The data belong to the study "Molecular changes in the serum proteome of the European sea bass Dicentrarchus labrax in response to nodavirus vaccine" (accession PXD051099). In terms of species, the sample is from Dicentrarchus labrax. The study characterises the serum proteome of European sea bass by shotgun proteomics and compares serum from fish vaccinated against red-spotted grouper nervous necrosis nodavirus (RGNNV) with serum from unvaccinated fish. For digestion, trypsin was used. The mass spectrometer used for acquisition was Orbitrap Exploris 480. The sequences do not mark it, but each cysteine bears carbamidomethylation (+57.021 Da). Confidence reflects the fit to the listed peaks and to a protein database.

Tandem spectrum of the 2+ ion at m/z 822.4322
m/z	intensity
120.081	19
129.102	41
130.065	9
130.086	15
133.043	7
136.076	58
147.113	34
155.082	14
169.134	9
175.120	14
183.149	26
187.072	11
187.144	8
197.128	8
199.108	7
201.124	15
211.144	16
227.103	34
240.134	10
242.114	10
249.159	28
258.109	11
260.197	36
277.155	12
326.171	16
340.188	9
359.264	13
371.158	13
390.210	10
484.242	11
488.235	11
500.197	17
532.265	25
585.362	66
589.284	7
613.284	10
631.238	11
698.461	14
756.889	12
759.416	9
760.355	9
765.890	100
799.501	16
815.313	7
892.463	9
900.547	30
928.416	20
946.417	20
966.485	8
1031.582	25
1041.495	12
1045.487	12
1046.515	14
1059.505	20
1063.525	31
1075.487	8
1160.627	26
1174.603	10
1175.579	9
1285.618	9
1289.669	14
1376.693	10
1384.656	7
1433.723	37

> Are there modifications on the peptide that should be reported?
No, there is none to report.

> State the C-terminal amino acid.
Lysine, K.

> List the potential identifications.
LPGSEEMTTLPEVLK [99%]

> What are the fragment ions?
765.89  y14²⁺
585.36  y5
129.10  y1-H2O
1433.72  y13
260.20  y2
147.11  y1
227.10  int(PE)
900.55  y8
183.15  a2
1160.63  y10
1031.58  y9
928.42  b9-H2O
1059.51  b10
946.42  b9
500.20  int(PGSEE)
799.50  y7
326.17  int(PEV)
211.14  b2
130.09  y1-NH3
1289.67  y11
155.08  int(PG)
371.16  int(PGSE)
359.26  y3
756.89  y14-H2O²⁺
1041.50  b10-H2O
484.24  b5
631.24  int(PGSEEM)
242.11  int(PGS)
1376.69  y12
613.28  b6
340.19  int(LPE)
1384.66  b13
199.11  int(PE-CO)

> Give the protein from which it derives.
Vitellogenin domain-containing protein (apobb.1, A0A8C4GX89), residues 3601 to 3615.